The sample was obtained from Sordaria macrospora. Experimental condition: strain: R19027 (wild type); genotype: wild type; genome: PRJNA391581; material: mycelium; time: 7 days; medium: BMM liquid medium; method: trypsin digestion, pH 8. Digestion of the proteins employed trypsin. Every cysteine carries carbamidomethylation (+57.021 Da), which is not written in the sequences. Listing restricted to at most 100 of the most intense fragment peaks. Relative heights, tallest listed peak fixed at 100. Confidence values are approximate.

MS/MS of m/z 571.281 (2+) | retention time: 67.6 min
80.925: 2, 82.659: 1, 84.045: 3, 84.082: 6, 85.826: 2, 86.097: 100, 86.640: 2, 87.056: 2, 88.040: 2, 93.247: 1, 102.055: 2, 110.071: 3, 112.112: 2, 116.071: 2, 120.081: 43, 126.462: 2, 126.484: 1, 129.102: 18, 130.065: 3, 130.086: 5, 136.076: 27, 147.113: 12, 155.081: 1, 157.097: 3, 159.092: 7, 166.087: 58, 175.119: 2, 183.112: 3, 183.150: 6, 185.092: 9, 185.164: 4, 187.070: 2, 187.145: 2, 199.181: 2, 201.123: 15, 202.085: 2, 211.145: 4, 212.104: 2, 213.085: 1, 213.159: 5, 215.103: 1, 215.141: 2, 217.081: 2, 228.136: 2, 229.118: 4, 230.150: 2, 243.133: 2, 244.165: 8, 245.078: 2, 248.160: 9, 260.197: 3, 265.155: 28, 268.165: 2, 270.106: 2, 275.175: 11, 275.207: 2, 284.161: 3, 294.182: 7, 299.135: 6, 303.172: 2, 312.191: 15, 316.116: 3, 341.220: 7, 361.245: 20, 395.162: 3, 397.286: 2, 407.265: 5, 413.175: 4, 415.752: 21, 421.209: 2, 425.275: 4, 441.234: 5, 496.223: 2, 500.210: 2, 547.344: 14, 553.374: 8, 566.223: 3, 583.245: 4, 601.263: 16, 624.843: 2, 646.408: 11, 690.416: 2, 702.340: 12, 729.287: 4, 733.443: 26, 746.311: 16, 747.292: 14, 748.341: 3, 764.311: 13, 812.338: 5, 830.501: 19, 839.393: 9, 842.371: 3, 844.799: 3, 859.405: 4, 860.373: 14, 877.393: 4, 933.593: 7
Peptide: SPNSNTYIVF
Assignment confidence: 0.99
Mods: none; Molecular formula: C52H76N12O17; Calculated monoisotopic mass: 1140.5451 Da; Share of listed intensity explained: 46%; Bonds covered: 6 of 9; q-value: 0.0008; Protein: Nascent polypeptide-associated complex subunit alpha (SMACR_01320, A0A8S8ZSP6); Residues: 93-102; Protein's organism: Sordaria macrospora; Neutral mass: 1140.547 Da; Specificity: one end was not made by the enzyme; Order not shown by the fragments: S1-P2, S4-N5, Y7-I8
Peak labels: imm(L/I) (86.097), imm(N) (87.056), imm(F) (120.081), imm(Y) (136.076), a2 (157.097), y1 (166.087), b2 (185.092), internal IV-CO (185.164), internal NS (202.085), internal PN (212.104), internal IV (213.159), y2 (265.155), b3 (299.135), internal PNSN (413.175), b5 (500.210), b6-H2O (583.245), b6 (601.263), b7-H2O (746.311), b7-NH3 (747.292), b8-NH3 (860.373)